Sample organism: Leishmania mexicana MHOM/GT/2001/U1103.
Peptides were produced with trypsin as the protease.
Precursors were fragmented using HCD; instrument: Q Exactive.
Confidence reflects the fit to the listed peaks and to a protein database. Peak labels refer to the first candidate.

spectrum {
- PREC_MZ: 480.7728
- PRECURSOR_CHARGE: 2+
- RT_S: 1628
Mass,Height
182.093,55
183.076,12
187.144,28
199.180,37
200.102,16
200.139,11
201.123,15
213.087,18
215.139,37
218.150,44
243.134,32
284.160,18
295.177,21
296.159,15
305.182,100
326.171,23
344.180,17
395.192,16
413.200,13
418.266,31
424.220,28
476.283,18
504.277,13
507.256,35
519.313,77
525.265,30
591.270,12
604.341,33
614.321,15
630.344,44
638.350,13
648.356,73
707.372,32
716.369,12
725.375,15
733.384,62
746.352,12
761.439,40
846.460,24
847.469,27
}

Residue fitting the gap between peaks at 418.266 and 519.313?
That is a gap of 101.047, so it matches threonine (T) (residue mass 101.048).

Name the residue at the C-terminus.
Lysine, i.e. K.

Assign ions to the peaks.
y3	305.18
y5	519.31
y6	648.36
b2-H2O	182.09
y2	218.15
y6-H2O	630.34
y7	761.44
internal TL	215.14
internal LE	243.13
y4	418.27
b5-H2O	525.27
internal TL-CO	187.14
b4-H2O	424.22
internal LET-H2O	326.17
b3-H2O	295.18
internal LET	344.18
b2	200.10
b3-NH3	296.16
y2-NH3	201.12
b7-H2O	725.38
b6-H2O	638.35
b2-NH3	183.08
y2-H2O	200.14

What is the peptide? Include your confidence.
QALETLSAK
Match confidence: confident

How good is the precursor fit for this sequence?
From the calculated m/z, 480.7717, an error of +2.4 ppm follows.

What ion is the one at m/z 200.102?
The peak at m/z 200.102 belongs to b2, i.e. the first 2 residues (QA), charge 1+.

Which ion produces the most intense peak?
The peak at m/z 305.182 belongs to y3, i.e. the last 3 residues (SAK), charge 1+.